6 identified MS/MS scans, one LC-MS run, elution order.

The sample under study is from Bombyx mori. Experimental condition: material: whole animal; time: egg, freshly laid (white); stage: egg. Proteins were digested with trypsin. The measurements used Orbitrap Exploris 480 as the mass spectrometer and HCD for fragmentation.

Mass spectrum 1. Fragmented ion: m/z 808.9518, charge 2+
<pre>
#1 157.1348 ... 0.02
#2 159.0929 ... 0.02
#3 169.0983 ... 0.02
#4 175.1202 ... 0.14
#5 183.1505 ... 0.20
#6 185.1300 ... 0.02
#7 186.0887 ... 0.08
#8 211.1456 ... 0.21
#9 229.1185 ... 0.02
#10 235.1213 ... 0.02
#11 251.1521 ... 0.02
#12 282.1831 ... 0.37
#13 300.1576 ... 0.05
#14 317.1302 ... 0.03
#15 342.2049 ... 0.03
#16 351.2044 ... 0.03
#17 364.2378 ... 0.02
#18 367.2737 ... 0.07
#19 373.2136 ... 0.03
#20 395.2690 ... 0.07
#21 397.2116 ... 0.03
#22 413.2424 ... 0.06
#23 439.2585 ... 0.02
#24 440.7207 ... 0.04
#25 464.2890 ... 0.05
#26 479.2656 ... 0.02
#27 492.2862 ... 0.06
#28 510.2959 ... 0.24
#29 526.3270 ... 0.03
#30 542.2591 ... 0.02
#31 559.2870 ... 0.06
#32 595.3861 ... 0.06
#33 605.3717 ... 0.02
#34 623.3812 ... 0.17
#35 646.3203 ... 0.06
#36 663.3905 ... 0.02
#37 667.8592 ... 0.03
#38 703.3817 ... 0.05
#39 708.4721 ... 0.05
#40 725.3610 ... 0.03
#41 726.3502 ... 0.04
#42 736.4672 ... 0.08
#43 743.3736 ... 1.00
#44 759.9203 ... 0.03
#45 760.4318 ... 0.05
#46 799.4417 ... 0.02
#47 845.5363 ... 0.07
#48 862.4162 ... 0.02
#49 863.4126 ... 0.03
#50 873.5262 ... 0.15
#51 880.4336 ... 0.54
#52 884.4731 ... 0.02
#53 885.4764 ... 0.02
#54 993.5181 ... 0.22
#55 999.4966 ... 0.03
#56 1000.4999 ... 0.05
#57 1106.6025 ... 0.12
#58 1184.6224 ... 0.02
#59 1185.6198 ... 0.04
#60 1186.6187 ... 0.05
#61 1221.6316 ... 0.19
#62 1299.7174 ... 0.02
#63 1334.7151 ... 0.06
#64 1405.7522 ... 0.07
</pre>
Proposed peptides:
1) PLAIDLLHPSPASER via the M+1 peak	0.99
Cleavages seen: 11 of 14 | Species: Bombyx mori | Residues the ladder does not order: P11-E14
Fragment assignments: {"LA-CO internal": 157.1348, "PA internal": 169.0983, "y1": 175.1202, "a2": 183.1505, "LA internal": 185.1300, "b2": 211.1456, "ID internal": 229.1185, "HP internal": 235.1213, "LH internal": 251.1521, "b3": 282.1831, "AID internal": 300.1576, "IDL internal": 342.2049, "LLH internal": 364.2378, "a4": 367.2737, "b4": 395.2690, "LAID internal": 413.2424, "y8²⁺": 440.7207, "DLLH internal": 479.2656, "b5-H2O": 492.2862, "b5": 510.2959, "y5-NH3": 542.2591, "y5": 559.2870, "a6": 595.3861, "b6-H2O": 605.3717, "b6": 623.3812, "y6": 646.3203, "y12²⁺": 667.8592, "y13²⁺": 703.3817, "a7": 708.4721, "y7-H2O": 725.3610, "y7-NH3": 726.3502, "b7": 736.4672, "y7": 743.3736, "y14²⁺": 759.9203, "precursor-H2O²⁺": 799.4417, "a8": 845.5363, "y8-H2O": 862.4162, "y8-NH3": 863.4126, "b8": 873.5262, "y8": 880.4336, "y9": 993.5181, "y10": 1106.6025, "y11": 1221.6316, "y12": 1334.7151, "y13": 1405.7522}

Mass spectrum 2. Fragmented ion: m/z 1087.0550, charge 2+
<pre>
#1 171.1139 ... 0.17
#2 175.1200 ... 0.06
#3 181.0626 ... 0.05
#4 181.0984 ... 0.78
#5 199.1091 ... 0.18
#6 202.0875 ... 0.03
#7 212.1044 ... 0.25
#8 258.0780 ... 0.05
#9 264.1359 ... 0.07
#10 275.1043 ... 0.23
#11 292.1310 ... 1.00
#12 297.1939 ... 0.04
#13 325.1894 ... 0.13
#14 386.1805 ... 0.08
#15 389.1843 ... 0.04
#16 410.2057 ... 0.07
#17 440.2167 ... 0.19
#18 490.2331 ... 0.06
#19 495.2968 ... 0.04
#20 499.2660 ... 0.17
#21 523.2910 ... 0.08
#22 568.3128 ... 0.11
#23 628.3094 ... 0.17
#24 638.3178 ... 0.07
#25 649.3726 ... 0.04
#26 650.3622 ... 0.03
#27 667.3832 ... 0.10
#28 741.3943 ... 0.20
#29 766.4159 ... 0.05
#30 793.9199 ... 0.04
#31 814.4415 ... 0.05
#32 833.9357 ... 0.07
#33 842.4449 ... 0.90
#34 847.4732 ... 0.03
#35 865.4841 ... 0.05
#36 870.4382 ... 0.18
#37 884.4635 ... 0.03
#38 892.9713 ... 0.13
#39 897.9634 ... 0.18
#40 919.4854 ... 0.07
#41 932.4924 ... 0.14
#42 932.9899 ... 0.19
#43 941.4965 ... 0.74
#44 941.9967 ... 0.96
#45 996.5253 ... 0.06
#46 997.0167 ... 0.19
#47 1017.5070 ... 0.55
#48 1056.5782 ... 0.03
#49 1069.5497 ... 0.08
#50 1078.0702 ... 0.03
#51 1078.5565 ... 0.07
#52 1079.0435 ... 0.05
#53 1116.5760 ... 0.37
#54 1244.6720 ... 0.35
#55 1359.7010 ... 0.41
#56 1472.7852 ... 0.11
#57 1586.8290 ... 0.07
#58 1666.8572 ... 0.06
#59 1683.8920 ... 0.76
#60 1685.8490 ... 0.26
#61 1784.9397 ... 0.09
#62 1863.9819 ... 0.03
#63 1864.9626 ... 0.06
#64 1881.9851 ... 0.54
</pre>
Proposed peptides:
1) YQPTPNIDKVFEIEID(-18.01)GGR	0.85
2) none of these	0.15
Cleavages seen: 15 of 18 | Residues the ladder does not order: Y1-Q2, D16-G18
Fragment assignments: {"PT-CO internal": 171.1139, "y1": 175.1200, "PT-H2O internal": 181.0984, "PT internal": 199.1091, "PN internal": 212.1044, "a2": 264.1359, "b2-NH3": 275.1043, "b2": 292.1310, "PNI internal": 325.1894, "y4": 386.1805, "b3": 389.1843, "PTPN internal": 410.2057, "PNID internal": 440.2167, "b4": 490.2331, "y5": 499.2660, "PTPNI internal": 523.2910, "PNIDK internal": 568.3128, "y6": 628.3094, "PTPNID internal": 638.3178, "PNIDKV internal": 667.3832, "y7": 741.3943, "y14²⁺": 793.9199, "y15-NH3²⁺": 833.9357, "y15²⁺": 842.4449, "y8": 870.4382, "y16-NH3²⁺": 884.4635, "y16²⁺": 892.9713, "y17-H2O²⁺": 932.4924, "y17-NH3²⁺": 932.9899, "y17²⁺": 941.4965, "y17²⁺ M+1": 941.9967, "y18-H2O²⁺": 996.5253, "y18-NH3²⁺": 997.0167, "y9": 1017.5070, "y10": 1116.5760, "y11": 1244.6720, "y12": 1359.7010, "y13": 1472.7852, "y14": 1586.8290, "y15-NH3": 1666.8572, "y15": 1683.8920, "y16": 1784.9397, "y17-H2O": 1863.9819, "y17-NH3": 1864.9626, "y17": 1881.9851}

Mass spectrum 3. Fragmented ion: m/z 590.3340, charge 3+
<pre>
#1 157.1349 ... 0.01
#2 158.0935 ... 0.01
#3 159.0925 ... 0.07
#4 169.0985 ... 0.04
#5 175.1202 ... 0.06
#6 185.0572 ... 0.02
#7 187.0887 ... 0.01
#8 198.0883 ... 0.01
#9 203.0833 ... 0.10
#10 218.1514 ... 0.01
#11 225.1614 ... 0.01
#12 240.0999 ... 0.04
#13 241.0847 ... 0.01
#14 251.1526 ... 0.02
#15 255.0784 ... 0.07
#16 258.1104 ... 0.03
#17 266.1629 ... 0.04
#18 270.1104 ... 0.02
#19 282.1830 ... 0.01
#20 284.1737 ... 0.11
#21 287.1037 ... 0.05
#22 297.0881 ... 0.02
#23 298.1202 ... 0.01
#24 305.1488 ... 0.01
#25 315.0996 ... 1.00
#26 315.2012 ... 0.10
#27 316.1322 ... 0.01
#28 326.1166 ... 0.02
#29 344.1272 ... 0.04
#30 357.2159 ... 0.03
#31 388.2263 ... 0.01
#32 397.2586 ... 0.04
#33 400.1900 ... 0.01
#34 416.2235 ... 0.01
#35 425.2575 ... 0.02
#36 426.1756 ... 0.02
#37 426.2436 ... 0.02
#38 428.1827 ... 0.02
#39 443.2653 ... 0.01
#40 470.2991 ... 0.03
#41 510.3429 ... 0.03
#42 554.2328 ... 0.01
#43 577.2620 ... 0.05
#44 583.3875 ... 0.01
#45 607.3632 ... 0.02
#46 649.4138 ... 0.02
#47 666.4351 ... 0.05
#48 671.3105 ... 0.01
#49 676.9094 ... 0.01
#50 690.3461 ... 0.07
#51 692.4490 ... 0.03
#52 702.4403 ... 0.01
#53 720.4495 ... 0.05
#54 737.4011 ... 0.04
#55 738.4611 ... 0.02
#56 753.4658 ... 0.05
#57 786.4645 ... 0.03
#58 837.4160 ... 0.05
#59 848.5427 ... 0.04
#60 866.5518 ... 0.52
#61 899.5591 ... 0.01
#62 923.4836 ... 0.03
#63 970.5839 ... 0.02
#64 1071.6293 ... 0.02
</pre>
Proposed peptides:
1) ASEQPALTAIHTIFLR via the M+1 peak	0.90
Cleavages seen: 7 of 15 | Species: Bombyx mori | Residues the ladder does not order: A1-Q4, P5-L7, T12-L15
Fragment assignments: {"y1-NH3": 158.0935, "y1": 175.1202, "y4-NH3²⁺": 266.1629, "b3-H2O": 270.1104, "y5": 649.4138, "y12²⁺": 676.9094, "y6": 786.4645, "y7": 899.5591, "y8": 970.5839, "y9": 1071.6293}

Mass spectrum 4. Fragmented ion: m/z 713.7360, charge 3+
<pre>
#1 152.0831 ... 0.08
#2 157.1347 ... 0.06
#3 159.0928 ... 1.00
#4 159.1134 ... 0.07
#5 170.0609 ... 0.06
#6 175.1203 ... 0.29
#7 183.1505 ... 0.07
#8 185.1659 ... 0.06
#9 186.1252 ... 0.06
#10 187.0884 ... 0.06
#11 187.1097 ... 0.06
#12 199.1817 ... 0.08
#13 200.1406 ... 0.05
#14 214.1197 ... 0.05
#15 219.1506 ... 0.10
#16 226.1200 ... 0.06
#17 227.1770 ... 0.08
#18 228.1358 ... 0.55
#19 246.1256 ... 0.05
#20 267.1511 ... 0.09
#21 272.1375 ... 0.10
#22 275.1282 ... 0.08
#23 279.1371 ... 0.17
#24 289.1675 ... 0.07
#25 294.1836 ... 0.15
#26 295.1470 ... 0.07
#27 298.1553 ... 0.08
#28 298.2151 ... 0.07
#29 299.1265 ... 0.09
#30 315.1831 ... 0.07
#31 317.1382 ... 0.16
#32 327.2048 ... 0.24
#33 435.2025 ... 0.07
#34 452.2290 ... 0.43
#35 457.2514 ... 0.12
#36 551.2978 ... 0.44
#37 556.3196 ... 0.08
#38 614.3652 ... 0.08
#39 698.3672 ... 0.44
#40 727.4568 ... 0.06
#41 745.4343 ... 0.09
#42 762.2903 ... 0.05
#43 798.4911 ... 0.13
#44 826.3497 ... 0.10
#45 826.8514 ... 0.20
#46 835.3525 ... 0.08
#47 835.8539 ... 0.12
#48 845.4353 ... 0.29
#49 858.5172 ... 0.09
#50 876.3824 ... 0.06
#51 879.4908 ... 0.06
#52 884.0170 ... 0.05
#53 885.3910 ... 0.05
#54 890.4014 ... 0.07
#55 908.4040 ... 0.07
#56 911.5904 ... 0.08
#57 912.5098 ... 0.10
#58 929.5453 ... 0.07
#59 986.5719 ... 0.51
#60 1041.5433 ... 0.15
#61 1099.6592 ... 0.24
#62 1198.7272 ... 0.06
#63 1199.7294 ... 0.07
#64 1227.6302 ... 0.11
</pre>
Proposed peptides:
1) VSWKLIALWENNKVYFK via the M+1 peak	0.99
Cleavages seen: 10 of 16 | Residues the ladder does not order: V1-S2, W3-L5, N11-K13, F16-K17
Fragment assignments: {"Imm-W": 159.0928, "a2": 159.1134, "b2": 187.1097, "y2": 294.1836, "LIA internal": 298.2151, "y3": 457.2514, "y4": 556.3196, "b5": 614.3652, "b6": 727.4568, "b7": 798.4911, "b8": 911.5904, "y7": 912.5098, "y8": 1041.5433, "y9": 1227.6302}

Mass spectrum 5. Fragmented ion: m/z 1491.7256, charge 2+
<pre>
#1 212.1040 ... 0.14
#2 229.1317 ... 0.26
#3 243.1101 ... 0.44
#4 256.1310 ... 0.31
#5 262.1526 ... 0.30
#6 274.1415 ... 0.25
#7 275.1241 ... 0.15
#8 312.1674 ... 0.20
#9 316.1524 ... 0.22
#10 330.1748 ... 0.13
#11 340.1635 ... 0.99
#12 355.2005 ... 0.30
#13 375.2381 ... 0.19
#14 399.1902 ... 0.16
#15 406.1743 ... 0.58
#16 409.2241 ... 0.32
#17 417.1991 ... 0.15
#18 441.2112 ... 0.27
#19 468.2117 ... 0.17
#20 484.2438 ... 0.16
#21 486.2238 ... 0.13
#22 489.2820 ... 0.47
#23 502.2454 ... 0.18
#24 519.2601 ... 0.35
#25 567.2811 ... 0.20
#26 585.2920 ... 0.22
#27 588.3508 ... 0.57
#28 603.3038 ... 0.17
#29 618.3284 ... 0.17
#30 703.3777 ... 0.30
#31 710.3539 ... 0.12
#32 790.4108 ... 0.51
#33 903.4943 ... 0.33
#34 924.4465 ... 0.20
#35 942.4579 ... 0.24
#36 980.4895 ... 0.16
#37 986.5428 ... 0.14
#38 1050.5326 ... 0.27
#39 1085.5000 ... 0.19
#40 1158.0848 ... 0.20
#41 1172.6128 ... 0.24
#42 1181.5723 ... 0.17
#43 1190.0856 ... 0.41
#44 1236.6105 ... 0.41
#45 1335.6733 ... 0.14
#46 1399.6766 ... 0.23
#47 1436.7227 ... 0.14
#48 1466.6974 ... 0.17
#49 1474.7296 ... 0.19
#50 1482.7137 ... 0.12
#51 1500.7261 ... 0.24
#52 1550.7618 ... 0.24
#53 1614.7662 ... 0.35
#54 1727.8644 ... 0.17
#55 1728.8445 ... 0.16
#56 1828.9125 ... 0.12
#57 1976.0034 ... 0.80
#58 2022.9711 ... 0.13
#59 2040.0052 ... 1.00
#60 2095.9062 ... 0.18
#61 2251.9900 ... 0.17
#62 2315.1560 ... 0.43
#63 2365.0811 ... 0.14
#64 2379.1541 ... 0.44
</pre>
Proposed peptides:
1) SVSVETPGGQPNTLNTYWM(+15.99)LSDVNLSR via the M+1 peak	0.99
Cleavages seen: 17 of 26 | Species: Bombyx mori | Residues the ladder does not order: S1-S3, V4-T6, P7-Q10, P11-N12, S26-R27
Fragment assignments: {"PN internal": 212.1040, "GGQ internal": 243.1101, "b3-H2O": 256.1310, "y2": 262.1526, "b3": 274.1415, "SVE internal": 316.1524, "QPN internal": 340.1635, "b4-H2O": 355.2005, "y3": 375.2381, "SVET internal": 417.1991, "QPNT internal": 441.2112, "b5-H2O": 484.2438, "y4": 489.2820, "b6-H2O": 585.2920, "y5": 588.3508, "b6": 603.3038, "y6": 703.3777, "y7": 790.4108, "y8": 903.4943, "b10-H2O": 924.4465, "b10": 942.4579, "y9": 1050.5326, "y21-CH4SO²⁺": 1158.0848, "y10-CH4SO": 1172.6128, "y21-NH3²⁺": 1181.5723, "y21²⁺": 1190.0856, "y10": 1236.6105, "y11-CH4SO": 1335.6733, "y11": 1399.6766, "y12-CH4SO": 1436.7227, "precursor-NH3²⁺": 1482.7137, "y12": 1500.7261, "y13-CH4SO": 1550.7618, "y13": 1614.7662, "y14": 1727.8644, "y15": 1828.9125, "y17-CH4SO": 1976.0034, "y17-NH3": 2022.9711, "y17": 2040.0052, "y21-CH4SO": 2315.1560, "y21": 2379.1541}

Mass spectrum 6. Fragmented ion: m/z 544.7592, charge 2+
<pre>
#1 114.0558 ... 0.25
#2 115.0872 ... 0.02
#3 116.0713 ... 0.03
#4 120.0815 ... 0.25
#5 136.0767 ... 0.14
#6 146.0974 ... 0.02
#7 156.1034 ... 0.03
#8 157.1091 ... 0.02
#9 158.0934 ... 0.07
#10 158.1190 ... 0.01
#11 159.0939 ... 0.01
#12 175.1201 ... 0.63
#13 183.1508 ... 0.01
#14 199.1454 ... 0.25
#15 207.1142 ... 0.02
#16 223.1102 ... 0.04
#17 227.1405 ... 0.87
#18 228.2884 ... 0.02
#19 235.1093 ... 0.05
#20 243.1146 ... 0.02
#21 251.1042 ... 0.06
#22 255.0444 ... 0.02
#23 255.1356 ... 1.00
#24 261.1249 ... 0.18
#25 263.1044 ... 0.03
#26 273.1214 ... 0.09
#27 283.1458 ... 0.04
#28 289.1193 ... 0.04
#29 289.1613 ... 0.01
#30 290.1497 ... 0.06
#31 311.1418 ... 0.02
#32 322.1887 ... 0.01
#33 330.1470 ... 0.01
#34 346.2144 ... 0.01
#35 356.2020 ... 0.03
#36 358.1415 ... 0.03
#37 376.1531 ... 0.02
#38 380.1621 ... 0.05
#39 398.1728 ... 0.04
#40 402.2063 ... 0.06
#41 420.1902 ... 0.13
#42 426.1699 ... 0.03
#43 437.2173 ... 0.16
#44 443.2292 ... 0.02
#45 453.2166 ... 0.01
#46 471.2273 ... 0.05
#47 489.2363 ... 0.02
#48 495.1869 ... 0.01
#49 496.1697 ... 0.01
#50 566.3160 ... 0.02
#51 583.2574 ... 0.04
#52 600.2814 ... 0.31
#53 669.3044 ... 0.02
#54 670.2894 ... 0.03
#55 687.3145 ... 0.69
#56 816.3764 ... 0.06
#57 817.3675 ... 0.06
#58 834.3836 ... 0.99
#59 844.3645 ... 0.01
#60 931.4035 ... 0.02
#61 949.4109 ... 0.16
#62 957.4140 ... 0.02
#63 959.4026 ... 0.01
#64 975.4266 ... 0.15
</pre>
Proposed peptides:
1) (+26.02)-IDFSYFDR	0.85
2) none of these	0.15
Cleavages seen: 7 of 7 | Residues the ladder does not order: none
Fragment assignments: {"Imm-F": 120.0815, "Imm-Y": 136.0767, "y1-H2O": 157.1091, "y1-NH3": 158.0934, "y1": 175.1201, "FS-CO internal": 207.1142, "SY-CO internal": 223.1102, "a2": 227.1405, "FS internal": 235.1093, "SY internal": 251.1042, "b2": 255.1356, "DF internal": 263.1044, "y2-NH3": 273.1214, "YF-CO internal": 283.1458, "y2": 290.1497, "YF internal": 311.1418, "FSY-H2O internal": 380.1621, "FSY internal": 398.1728, "b3": 402.2063, "y3-NH3": 420.1902, "YFD internal": 426.1699, "y3": 437.2173, "b4-H2O": 471.2273, "b4": 489.2363, "y4-NH3": 583.2574, "y4": 600.2814, "y5-H2O": 669.3044, "y5-NH3": 670.2894, "y5": 687.3145, "y6-H2O": 816.3764, "y6": 834.3836, "y7-H2O": 931.4035, "y7": 949.4109}